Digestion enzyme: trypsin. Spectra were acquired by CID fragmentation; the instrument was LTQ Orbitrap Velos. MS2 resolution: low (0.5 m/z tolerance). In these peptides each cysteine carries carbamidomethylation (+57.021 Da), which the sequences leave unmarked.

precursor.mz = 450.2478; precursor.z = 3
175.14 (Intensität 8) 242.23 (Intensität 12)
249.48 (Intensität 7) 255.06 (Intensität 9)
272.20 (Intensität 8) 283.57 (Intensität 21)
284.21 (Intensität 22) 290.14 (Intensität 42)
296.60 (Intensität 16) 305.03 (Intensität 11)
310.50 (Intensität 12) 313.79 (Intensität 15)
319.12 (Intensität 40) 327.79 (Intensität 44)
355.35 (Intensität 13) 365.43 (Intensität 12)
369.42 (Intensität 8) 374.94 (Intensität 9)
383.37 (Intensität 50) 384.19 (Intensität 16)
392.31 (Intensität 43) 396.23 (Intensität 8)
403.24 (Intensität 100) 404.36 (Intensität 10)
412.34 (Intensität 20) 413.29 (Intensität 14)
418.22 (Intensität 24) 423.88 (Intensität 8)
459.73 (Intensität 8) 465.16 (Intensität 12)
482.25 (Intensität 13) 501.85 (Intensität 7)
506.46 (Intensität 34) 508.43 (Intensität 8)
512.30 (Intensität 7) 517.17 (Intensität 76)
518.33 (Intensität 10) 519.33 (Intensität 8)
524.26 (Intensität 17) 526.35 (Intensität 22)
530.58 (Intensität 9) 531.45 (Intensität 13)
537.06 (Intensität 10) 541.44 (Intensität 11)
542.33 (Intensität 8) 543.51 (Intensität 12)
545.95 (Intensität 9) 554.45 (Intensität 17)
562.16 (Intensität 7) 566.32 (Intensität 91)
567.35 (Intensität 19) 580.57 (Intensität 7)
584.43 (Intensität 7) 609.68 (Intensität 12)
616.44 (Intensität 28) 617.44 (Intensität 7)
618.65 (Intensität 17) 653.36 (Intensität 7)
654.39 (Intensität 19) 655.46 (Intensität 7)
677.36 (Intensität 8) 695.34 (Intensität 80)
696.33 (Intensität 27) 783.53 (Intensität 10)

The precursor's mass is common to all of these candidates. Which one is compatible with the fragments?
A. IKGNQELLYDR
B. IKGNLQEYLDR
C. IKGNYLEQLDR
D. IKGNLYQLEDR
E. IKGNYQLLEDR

(B)

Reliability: almost certain, 99%
Interpreted peaks:
| m/z | ion |
|---|---|
| 175.14 | y1 |
| 290.14 | y2 |
| 403.24 | y3 |
| 566.32 | y4 |
| 695.34 | y5 |
| 412.34 | y6++ |
| 554.45 | y9++ |
| 618.65 | y10++ |
| 242.23 | b2 |
| 526.35 | b5 |
| 654.39 | b6 |
| 327.79 | b6++ |
| 783.53 | b7 |
| 392.31 | b7++ |
| 530.58 | b9++ |
| 272.20 | y2-H2O |
| 459.73 | y7-H2O++ |
| 396.23 | b4-NH3 |
| 508.43 | b5-H2O |
| 383.37 | b7-H2O++ |
| 404.36 | y3 iso1 |
| 567.35 | y4 iso1 |
| 655.46 | b6 iso1 |
| 696.33 | y5 iso1 |